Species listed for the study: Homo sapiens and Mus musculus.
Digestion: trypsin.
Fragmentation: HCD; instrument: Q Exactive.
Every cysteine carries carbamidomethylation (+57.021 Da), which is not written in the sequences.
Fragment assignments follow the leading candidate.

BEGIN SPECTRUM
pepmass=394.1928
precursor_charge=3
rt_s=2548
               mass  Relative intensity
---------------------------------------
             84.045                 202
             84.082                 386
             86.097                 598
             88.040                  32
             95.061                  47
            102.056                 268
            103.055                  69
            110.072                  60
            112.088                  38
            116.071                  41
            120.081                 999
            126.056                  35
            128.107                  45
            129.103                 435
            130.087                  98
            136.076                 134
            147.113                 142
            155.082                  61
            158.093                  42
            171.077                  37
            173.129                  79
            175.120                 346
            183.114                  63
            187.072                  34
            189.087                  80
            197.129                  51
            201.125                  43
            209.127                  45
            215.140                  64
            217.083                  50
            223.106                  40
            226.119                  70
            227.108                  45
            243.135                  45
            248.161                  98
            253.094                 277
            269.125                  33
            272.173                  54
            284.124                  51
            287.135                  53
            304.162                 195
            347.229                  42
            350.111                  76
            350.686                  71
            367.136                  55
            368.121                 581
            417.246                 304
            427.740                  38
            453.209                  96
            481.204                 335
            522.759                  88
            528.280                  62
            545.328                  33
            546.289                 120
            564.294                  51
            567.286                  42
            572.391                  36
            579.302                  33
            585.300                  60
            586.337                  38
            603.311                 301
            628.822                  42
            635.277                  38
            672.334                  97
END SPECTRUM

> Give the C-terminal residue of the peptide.
Arginine, written R.

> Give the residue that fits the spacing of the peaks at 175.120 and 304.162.
Between the peaks lies a gap of 129.042, matching glutamate (E), for which the residue mass is 129.043.

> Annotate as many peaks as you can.
86.097 (immonium L/I), 368.121 (b3), 175.120 (y1), 481.204 (b4), 417.246 (y3), 603.311 (y5), 253.094 (b2), 102.056 (immonium E), 84.045 (immonium E-18), 304.162 (y2), 546.289 (y4), 453.209 (a4), 350.111 (b3-18), 350.686 (y6^2), 215.140 (int EL-28), 528.280 (y4-18), 155.082 (int PG), 110.072 (immonium H), 585.300 (y5-18), 287.135 (y2-17), 284.124 (int PGE), 243.135 (int EL), 209.127 (y3^2), 158.093 (y1-17), 112.088 (immonium R-17), 635.277 (b6), 187.072 (int GE), 88.040 (a1)

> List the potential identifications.
DHN(deam)IPGELER
P(correct): 0.99

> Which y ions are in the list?
y1, y2, y3, y4, y5 and y6.

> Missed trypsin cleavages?
No site was missed.

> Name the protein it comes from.
Myosin-10 (MYH10, P35580, Homo sapiens), residues 207 to 216; the same sequence is also encoded elsewhere (other genes: 1).

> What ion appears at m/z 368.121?
That peak, m/z 368.121, is b3: the first 3 residues (DHN), charge 1+.